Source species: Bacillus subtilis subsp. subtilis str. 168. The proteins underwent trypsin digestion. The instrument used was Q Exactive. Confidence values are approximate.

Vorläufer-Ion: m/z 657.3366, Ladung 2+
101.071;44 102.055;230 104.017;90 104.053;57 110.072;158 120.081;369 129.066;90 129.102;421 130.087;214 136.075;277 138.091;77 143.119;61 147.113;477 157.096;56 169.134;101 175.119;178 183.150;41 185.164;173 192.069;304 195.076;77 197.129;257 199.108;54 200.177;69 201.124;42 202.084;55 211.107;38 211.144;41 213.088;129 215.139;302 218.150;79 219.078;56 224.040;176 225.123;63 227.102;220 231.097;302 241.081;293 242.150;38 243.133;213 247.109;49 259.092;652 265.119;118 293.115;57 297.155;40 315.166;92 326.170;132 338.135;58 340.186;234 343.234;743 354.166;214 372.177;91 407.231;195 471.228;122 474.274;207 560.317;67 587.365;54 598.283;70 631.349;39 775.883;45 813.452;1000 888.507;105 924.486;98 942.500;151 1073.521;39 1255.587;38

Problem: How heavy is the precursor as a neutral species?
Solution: 1312.659 Da, calculated as (m/z − 1.00728) × 2.

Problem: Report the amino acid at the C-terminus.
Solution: The residue is lysine (K).

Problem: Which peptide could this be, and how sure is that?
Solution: EEIEPEIMPVK
Chance of being right: 0.99

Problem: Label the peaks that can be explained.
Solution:
102.055 → a1
104.053 → Imm-M
129.102 → y1-H2O
130.087 → y1-NH3
147.113 → y1
169.134 → internal-PV-CO
197.129 → internal-PV
199.108 → internal-EP-CO
215.139 → internal-EI-CO
225.123 → internal-EI-H2O
227.102 → internal-EP
231.097 → a2
241.081 → b2-H2O
243.133 → internal-EI
259.092 → b2
340.186 → internal-IEP
343.234 → y3
354.166 → b3-H2O
372.177 → b3
407.231 → y7++
471.228 → internal-PEIM
474.274 → y4
813.452 → y7
924.486 → y8-H2O
942.500 → y8

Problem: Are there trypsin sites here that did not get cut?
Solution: None were missed.

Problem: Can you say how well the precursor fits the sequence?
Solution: The m/z should be 657.3365 in theory, so the error is +0.1 ppm.

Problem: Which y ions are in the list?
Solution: y1, y3, y4, y7 and y8.

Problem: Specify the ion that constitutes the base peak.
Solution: The annotation at m/z 813.452 is y7, which stands for the last 7 residues (PEIMPVK), charge 1+.